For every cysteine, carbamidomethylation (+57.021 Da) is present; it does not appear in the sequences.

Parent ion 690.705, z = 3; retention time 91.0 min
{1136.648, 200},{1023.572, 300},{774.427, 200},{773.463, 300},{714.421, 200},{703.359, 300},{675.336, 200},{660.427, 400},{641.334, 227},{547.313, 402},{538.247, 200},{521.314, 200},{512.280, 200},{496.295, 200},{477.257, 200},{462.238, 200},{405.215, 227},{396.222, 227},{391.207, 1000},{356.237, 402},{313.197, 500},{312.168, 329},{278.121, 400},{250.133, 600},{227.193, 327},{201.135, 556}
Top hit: NYLIAAGACLYSLLESIAK
Posterior probability: 0.45
Alternative assignments: NYLIAAGACIYSLLESIAK (0.45)
Observed mass: 2069.093 Da
What each peak is for the first candidate:
278.121 → b2+
391.207 → b3+
512.280 → y9++
547.313 → y5+
675.336 → y12-H2O++
703.359 → b7+
773.463 → y7+
774.427 → b8+
1023.572 → y9+
1136.648 → y10+

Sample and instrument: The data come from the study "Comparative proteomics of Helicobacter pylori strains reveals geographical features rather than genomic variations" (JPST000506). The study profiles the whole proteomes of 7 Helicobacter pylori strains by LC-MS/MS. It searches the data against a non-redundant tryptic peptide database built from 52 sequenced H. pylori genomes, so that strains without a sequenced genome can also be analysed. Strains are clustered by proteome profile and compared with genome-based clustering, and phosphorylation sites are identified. Conditions of this sample: organism: Helicobacter pylori. Peptides were produced with trypsin as the protease.